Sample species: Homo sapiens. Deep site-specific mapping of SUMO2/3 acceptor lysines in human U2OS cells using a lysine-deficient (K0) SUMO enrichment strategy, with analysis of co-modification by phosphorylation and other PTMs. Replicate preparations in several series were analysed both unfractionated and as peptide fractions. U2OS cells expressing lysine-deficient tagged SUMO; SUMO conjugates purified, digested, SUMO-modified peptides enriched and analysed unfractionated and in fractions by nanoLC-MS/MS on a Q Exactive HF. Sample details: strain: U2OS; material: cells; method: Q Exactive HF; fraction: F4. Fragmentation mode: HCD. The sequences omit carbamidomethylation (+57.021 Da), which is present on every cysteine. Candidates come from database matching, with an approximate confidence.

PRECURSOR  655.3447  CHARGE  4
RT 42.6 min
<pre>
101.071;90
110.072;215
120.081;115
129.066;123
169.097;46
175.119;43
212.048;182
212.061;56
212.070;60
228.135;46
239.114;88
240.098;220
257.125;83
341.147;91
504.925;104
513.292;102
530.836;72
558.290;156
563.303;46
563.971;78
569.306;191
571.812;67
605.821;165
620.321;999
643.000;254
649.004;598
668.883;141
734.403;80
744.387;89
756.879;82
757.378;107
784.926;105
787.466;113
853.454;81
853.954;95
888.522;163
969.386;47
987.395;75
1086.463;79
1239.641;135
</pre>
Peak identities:
- y1 +R, 175.119
- y7, 787.466
- y8 +T, 888.522
- y9++ +H, 513.292
- y12++ +PLT, 668.883
- y13++ +M, 734.403
- y14++ +T, 784.926
- y15++ +H, 853.454
- y15+++, 569.306
- a1, 129.066
- immonium Q, 101.071
- immonium H, 110.072
- y15++ 13C, 853.954
Best match: (+42.01)-NKQDKEQHTMPLTHTADITVLR
Posterior probability: 90%
Runners-up: n/a
Modified residues: acetylation on the N-terminus; Calculated mass: 2617.3282 Da; Precursor mass error: +8.2 ppm; Organism: Homo sapiens; Precursor neutral mass: 2617.350 Da